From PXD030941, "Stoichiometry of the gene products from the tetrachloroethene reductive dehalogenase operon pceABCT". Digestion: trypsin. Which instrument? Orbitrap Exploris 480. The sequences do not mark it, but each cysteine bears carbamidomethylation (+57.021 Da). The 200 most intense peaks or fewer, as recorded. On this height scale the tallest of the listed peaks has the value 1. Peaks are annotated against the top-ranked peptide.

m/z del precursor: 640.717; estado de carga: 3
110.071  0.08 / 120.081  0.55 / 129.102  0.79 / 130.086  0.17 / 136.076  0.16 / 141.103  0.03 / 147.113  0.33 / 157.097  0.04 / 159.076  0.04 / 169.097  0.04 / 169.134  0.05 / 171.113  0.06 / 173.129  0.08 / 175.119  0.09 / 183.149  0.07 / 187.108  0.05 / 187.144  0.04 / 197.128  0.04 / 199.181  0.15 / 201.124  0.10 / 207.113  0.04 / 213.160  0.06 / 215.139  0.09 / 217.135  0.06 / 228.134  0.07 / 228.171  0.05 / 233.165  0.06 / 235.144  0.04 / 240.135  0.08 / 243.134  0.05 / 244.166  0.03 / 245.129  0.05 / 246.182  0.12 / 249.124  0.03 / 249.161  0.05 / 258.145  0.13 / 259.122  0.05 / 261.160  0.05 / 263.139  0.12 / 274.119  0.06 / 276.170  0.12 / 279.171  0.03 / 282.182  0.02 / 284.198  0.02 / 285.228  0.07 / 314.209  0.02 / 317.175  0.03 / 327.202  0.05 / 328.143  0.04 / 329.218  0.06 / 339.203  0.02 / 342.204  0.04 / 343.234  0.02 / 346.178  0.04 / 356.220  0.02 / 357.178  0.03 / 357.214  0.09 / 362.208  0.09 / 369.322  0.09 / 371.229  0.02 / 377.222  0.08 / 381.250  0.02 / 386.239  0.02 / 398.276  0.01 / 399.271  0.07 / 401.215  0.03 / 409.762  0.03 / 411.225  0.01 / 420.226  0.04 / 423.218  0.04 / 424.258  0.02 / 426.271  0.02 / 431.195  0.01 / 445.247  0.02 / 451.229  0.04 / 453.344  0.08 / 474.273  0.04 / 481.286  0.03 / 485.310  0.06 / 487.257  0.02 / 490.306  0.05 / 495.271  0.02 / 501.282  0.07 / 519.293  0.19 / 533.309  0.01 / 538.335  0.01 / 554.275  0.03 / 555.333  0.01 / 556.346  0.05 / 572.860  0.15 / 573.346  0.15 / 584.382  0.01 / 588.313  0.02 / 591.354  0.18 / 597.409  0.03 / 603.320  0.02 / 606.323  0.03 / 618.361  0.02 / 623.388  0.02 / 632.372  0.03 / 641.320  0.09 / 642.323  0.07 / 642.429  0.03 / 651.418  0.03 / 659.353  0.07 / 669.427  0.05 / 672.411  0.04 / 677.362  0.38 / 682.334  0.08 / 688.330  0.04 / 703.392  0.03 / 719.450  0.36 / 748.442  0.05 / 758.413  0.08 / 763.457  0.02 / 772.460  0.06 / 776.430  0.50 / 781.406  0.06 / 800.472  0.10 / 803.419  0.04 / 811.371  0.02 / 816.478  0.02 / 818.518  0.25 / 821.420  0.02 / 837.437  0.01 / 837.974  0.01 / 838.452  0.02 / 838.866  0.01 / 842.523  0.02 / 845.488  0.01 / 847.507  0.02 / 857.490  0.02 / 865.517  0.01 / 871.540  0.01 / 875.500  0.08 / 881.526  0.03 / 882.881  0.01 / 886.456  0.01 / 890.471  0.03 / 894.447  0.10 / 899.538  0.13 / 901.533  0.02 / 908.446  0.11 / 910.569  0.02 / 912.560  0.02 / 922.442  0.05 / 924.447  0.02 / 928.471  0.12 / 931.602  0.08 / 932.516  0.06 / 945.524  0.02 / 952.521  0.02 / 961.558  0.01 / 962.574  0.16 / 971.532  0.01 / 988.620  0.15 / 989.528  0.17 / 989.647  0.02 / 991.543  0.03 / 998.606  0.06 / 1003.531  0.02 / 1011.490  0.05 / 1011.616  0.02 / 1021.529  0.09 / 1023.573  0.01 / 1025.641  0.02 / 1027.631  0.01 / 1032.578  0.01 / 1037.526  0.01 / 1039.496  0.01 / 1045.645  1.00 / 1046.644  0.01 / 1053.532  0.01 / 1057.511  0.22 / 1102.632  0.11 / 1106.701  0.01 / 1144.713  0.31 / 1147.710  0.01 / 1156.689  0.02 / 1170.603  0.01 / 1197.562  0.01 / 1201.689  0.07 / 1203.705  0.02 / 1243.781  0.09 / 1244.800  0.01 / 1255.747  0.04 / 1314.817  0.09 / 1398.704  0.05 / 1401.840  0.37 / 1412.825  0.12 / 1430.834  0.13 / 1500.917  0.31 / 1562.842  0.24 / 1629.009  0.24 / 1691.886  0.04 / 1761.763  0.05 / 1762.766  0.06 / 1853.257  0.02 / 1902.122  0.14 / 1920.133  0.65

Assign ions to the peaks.
147.113 [y1 +K], 246.182 [y2 +V], 377.222 [y3 +M], 490.306 [y4 +I], 591.354 [y5 +T], 719.450 [y6 +K], 818.518 [y7 +V], 409.762 [y7²⁺], 931.602 [y8 +L], 988.620 [y9 +G], 1045.645 [y10 +G], 1144.713 [y11 +V], 572.860 [y11²⁺], 1243.781 [y12 +V], 1314.817 [y13 +A], 1401.840 [y14 +S], 1500.917 [y15 +V], 1629.009 [y16 +K], 420.226 [b4], 519.293 [b5 +V], 606.323 [b6 +S], 677.362 [b7 +A], 776.430 [b8 +V], 875.500 [b9 +V], 932.516 [b10 +G], 495.271 [b11²⁺ +G], 1102.632 [b12 +L], 1201.689 [b13 +V], 1430.834 [b15 +KT], 772.460 [b16²⁺ +I], 129.102 [y1-H2O], 130.086 [y1-NH3], 228.171 [y2-H2O], 573.346 [y5-H2O], 1027.631 [y10-H2O], 274.119 [b3-H2O], 501.282 [b5-H2O], 588.313 [b6-H2O], 659.353 [b7-H2O], 758.413 [b8-H2O], 857.490 [b9-H2O], 971.532 [b11-H2O], 1412.825 [b15-H2O], 763.457 [b16-H2O²⁺], 847.507 [a9], 1920.133 [parent], 157.097 [int(VG)], 159.076 [int(SA)], 169.097 [int(VS-H2O)], 171.113 [int(AV)], 187.108 [int(VS)], 187.144 [int(TI-CO)], 197.128 [int(TI-H2O)], 213.160 [int(LV)], 215.139 [int(TI)], 217.135 [int(IM-CO)], 228.134 [int(GGL)], 240.135 [int(VSA-H2O)], 245.129 [int(IM)], 258.145 [int(VSA)], 276.170 [int(FK)], 327.202 [int(AVVG)], 329.218 [int(VKT)], 343.234 [int(KTI)], 346.178 [int(TIM)], 357.214 [int(VSAV)], 386.239 [int(KVSA)], 398.276 [int(GLVK)], 445.247 [int(TIMV)], 474.273 [int(KTIM)], 120.081 [imm. F], 1046.644 [y10 isotope]

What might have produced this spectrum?
GSFKVSAVVGGLVKTIMVK
Conf.: confident, 99%